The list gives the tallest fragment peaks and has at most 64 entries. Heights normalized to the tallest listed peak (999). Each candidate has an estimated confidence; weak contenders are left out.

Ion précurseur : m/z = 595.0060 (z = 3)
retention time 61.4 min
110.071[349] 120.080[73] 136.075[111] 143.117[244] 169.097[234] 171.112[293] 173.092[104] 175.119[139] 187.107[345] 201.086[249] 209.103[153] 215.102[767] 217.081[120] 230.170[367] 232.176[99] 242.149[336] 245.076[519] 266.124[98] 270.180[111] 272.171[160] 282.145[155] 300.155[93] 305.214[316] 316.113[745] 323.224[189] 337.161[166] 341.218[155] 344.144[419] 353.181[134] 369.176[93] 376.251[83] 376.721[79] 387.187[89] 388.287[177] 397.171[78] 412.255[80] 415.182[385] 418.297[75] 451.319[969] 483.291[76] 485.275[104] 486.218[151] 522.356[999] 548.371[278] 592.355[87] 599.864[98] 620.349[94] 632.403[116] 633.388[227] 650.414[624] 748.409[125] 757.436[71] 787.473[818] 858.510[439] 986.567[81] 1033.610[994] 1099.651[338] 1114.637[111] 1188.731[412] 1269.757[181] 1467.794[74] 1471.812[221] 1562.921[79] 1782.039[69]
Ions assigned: 451.319 is y1 +K(tmtpro), 522.356 is y2 +A, 650.414 is y3 +Q, 787.473 is y4 +H, 858.510 is y5 +A, 986.567 is y6 +Q, 1099.651 is y7 +L, 599.864 is y8(2+) +V, 1269.757 is y9 +A, 215.102 is b2 +VD, 344.144 is b3 +E, 415.182 is b4 +A, 632.403 is y3-H2O, 633.388 is y3-NH3, 485.275 is y6-NH3(2+), 397.171 is b4-H2O, 187.107 is a2, 387.187 is a4, 143.117 is AV-CO internal, 171.112 is AV internal, 173.092 is EA-CO internal, 201.086 is EA internal, 209.103 is AH internal, 217.081 is DE-CO internal, 242.149 is LQ internal, 245.076 is DE internal, 266.124 is HQ internal, 270.180 is VAV internal, 282.145 is EAV-H2O internal, 300.155 is EAV internal, 316.113 is DEA internal, 337.161 is QAH internal, 341.218 is VLQ internal, 412.255 is AVLQ internal, 110.071 is imm(H), 305.214 is cleaved tag
Best hit: VDEAVAVLQAHQAK(tmtpro) - 99%
Mods: a TMTpro tag on K14 | Chemical formula: C72[13C]7H132N20[15N]2O24 | Calculated mass: 1781.9960 Da | Explained intensity: 70% | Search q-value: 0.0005 | Protein: Polyadenylate-binding protein 1 (Pabpc1, P29341) | Protein positions: 607-620 | Taxon: Mus musculus | Observed mass: 1781.996 Da | Stretches of unproven order: V1-D2

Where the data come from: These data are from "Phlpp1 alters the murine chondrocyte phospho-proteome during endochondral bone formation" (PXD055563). Sampled organism(s): Mus musculus. Sample conditions: material: chondrocytes; extract: total protein (unenriched); fraction: 11. For digestion, trypsin was used. Note that the instrument was Orbitrap Fusion Lumos.